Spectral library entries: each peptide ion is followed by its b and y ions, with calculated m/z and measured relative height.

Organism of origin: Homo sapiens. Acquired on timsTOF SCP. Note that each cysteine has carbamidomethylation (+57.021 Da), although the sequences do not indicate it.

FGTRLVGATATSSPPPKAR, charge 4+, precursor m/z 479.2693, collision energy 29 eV
284.682 80 y5²⁺
333.208 90 y6²⁺
462.246 38 b4
471.304 38 y4
487.775 100 b10²⁺
568.357 67 y5
575.330 44 b5
665.409 38 y6
674.398 45 b6
731.420 38 b7
752.441 8 y7
802.457 68 b8
839.473 38 y8

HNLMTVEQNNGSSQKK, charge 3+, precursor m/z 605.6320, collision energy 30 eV
252.109 59 b2
348.679 99 b6²⁺
365.193 40 b3
431.723 35 y8²⁺
490.298 30 y4
496.234 32 b4
534.251 62 b9²⁺
577.330 38 y5
591.272 38 b10²⁺
597.281 55 b5
634.352 47 y6
696.350 22 b6
706.815 77 b13²⁺
748.395 100 y7
825.392 47 b7
839.415 54 y15²⁺
862.438 20 y8
990.496 41 y9
1067.494 30 b9

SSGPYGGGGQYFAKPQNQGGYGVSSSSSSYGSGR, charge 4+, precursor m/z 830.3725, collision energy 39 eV
319.172 57 y3
376.194 77 y4
492.209 77 b5
539.257 100 y5
626.289 92 y6
713.321 59 y7
800.353 77 y8
887.385 61 y9
974.417 72 y10

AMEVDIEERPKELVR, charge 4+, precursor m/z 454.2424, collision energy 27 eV
387.271 16 y3
449.285 61 y7²⁺
513.806 59 y8²⁺
578.328 100 y9²⁺
634.870 77 y10²⁺
644.409 7 y5
692.383 44 y11²⁺
741.462 34 y6
806.439 21 y13²⁺
820.422 43 b14²⁺